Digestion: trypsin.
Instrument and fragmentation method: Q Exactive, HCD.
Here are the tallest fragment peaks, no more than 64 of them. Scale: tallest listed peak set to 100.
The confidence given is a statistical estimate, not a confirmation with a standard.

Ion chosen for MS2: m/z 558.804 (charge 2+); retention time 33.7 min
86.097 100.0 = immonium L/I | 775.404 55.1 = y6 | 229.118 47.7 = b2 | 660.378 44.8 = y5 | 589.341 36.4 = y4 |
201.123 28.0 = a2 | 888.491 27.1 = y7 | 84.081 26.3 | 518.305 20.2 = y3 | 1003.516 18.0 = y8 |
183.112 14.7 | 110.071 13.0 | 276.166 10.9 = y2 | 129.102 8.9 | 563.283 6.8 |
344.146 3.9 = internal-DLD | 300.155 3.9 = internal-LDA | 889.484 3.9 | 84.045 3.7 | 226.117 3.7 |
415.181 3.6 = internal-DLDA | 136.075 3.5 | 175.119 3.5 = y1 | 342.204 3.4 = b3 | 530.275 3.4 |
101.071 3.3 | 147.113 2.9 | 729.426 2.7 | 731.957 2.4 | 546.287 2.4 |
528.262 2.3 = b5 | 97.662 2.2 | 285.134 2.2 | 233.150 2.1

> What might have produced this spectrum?
LDLDAAK[GG]TR
Confidence: very high
Could also be: none close

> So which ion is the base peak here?
m/z 86.097 is labelled immonium L/I, which refers to the immonium ion of leucine or isoleucine.

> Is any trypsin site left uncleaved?
Zero missed sites.